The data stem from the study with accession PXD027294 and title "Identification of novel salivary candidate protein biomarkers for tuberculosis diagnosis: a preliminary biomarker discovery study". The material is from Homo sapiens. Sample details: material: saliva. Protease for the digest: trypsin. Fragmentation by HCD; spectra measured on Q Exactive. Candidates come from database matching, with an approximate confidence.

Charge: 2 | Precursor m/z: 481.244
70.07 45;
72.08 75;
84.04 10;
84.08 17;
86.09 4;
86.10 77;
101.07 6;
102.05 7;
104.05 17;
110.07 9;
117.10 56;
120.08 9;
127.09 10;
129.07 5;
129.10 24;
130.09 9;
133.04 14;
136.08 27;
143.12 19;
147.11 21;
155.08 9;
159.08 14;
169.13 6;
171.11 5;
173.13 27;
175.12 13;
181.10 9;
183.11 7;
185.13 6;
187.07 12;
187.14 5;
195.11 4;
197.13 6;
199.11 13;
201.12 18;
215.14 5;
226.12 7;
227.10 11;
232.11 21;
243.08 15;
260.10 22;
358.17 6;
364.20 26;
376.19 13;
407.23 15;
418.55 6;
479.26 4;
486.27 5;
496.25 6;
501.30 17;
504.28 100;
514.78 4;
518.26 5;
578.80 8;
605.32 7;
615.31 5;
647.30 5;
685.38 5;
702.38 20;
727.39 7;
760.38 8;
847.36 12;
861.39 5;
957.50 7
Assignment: VC[Carbamidomethyl]PTPPYK (99%)
Modifications: carbamidomethylation on C2
Calculated monoisotopic mass: 960.4739 Da
Matched intensity: 43%
Bond coverage: 5 of 7
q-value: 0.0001
Source protein: Lactoperoxidase (LPO, P22079)
Fragment matches: 70.07 [immonium P]; 72.08 [immonium V]; 84.08 [immonium K-NH3]; 129.10 [y1-H2O]; 130.09 [y1-NH3]; 133.04 [immonium C(cam)]; 136.08 [immonium Y]; 147.11 [y1]; 232.11 [a2]; 260.10 [b2]; 358.17 [internal PPY]; 407.23 [y3]; 486.27 [y4-H2O]; 504.28 [y4]; 605.32 [y5]; 702.38 [y6]